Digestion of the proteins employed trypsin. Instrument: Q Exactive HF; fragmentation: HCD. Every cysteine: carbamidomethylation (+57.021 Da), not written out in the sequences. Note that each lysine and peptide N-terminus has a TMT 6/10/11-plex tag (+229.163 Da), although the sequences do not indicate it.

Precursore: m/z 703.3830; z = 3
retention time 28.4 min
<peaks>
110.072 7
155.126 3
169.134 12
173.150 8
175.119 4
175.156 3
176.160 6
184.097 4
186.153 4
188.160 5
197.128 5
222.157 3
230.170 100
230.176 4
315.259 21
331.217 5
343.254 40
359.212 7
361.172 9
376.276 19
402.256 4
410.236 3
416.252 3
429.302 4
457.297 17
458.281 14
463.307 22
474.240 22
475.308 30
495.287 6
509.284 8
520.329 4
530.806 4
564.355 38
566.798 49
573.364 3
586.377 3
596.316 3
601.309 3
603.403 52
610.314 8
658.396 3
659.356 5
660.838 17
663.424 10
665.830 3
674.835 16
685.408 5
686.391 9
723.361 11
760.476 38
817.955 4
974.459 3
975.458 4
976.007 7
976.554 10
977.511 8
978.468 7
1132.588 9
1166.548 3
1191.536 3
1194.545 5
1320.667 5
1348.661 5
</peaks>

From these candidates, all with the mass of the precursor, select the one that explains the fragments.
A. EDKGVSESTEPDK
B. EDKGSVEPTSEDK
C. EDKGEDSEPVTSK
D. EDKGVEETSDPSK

C, that is, EDKGEDSEPVTSK. Match counts for b and y ions: 5 for A, 5 for B, 17 for C and 6 for D.

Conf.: confident
Peak identities: y1 376.276, y2 463.307, y3 564.355, y4 663.424, y5 760.476, y7 976.554, y11²⁺ 817.955, b1 359.212, b2 474.240, b3²⁺ 416.252, b5²⁺ 509.284, b6 1132.588, b6²⁺ 566.798, b7²⁺ 610.314, b8 1348.661, b8²⁺ 674.835, b9²⁺ 723.361, b7-H2O²⁺ 601.309, b8-H2O²⁺ 665.830, a1 331.217, a8 1320.667, internal DKGE 659.356, intact tag 230.170